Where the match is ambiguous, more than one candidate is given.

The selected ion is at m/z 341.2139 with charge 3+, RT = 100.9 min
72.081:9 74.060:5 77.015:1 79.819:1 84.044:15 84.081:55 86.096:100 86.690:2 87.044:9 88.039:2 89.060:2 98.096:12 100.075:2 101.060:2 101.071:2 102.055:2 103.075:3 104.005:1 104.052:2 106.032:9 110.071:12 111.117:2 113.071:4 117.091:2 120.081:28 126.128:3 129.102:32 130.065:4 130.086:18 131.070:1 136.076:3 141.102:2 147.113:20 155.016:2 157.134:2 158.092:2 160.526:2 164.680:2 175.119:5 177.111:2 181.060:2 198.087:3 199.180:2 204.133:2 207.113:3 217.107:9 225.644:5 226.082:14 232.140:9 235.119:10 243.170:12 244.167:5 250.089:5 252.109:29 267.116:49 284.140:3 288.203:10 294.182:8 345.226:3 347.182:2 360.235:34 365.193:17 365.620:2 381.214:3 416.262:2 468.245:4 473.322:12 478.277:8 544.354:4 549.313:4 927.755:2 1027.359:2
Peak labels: 86.10 (L/I immonium) | 84.08 (K-17 immonium) | 360.24 (y_3) | 129.10 (y_1-18) | 252.11 (b_2) | 147.11 (y_1) | 130.09 (y_1-17) | 365.19 (b_3) | 110.07 (H immonium) | 473.32 (y_4) | 478.28 (b_4) | 74.06 (y_1^2) | 544.35 (y_5) | 549.31 (b_5) | 347.18 (b_3-18)
Interpretation: NHIIAIGRK
How sure: 0.99
Mods: none | Formula: C45H80N16O11 | Calculated monoisotopic mass: 1020.6192 Da | Precursor neutral mass: 1020.620 Da

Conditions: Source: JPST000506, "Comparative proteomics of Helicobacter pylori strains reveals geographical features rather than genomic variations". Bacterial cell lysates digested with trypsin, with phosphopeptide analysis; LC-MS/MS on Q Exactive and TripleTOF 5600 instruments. The peptides result from digestion with trypsin.